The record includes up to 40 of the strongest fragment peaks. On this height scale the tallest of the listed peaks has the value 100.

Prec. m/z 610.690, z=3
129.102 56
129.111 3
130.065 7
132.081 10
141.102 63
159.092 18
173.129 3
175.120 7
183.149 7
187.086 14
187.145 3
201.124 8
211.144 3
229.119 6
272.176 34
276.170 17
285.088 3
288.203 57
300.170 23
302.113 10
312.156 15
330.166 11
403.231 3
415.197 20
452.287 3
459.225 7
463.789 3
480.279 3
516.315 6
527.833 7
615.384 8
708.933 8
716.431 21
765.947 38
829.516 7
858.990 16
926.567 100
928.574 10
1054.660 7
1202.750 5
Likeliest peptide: LWDLTFKPITVIDLR
Match probability: 0.99
Alternative assignments: none close
Mods: none
Calculated mass: 1829.0451 Da
Bond coverage: 12 of 14
From protein: Echinoderm microtubule-associated protein-like 5 (Eml5, Q8BQM8)
Precursor neutral mass: 1829.048 Da
Order not fixed by the main ion series: L4-F6
Ions assigned:
175.120 → y1
288.203 → y2
403.231 → y3
516.315 → y4
615.384 → y5
716.431 → y6
829.516 → y7
926.567 → y8
463.789 → y8++
1054.660 → y9
527.833 → y9++
765.947 → y13++
858.990 → y14++
300.170 → b2
415.197 → b3
272.176 → a2
173.129 → int. TV-CO
183.149 → int. PI-CO
201.124 → int. TV
211.144 → int. PI
229.119 → int. DL
276.170 → int. FK
302.113 → int. WD
312.156 → int. DLT-H2O
330.166 → int. DLT
159.092 → Imm-W

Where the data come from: This one is from Mus musculus. Sample details: material: brain. The protein sample was treated with trypsin for digestion. Mass spectrometer: Q Exactive.